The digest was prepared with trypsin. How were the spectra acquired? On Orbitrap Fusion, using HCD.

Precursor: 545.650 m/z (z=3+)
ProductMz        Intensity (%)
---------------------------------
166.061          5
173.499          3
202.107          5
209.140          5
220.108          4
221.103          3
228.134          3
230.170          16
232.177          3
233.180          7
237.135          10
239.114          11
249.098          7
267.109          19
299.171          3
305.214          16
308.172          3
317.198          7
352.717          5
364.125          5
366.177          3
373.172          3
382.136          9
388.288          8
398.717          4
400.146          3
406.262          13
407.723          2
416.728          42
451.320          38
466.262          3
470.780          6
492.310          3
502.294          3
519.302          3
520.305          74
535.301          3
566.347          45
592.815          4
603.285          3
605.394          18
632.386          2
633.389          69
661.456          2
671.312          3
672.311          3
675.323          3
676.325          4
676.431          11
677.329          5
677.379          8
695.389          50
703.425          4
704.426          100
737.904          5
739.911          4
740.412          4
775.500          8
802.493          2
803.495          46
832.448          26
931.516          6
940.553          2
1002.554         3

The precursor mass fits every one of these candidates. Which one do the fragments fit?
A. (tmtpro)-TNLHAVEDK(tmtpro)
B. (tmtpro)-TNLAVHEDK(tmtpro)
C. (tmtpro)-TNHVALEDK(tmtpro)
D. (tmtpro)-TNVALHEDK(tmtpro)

The answer is (tmtpro)-TNLAVHEDK(tmtpro), option B. In terms of matched b and y ions, the counts are 11 for A, 17 for B, 9 for C and 12 for D.

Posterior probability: 0.99
Peak annotations:
- 209.14: VH-28 internal
- 228.13: NL internal
- 237.14: VH internal
- 239.11: HE-28 internal
- 249.10: HE-18 internal
- 267.11: HE internal
- 299.17: NLA internal
- 305.21: intact tag
- 308.17: AVH internal
- 364.13: HED-18 internal
- 366.18: VHE internal
- 382.14: HED internal
- 406.26: b1
- 407.72: y4-18^2+
- 416.73: y4^2+
- 451.32: y1
- 466.26: y5^2+
- 470.78: b6^2+
- 492.31: a2
- 502.29: b2-18
- 520.31: b2
- 535.30: b7^2+
- 566.35: y2
- 592.82: b8^2+
- 605.39: a3
- 633.39: b3
- 676.43: a4
- 677.38: y3-18
- 695.39: y3
- 704.43: b4
- 775.50: a5
- 803.50: b5
- 832.45: y4
- 931.52: y5
- 940.55: b6
- 1002.55: y6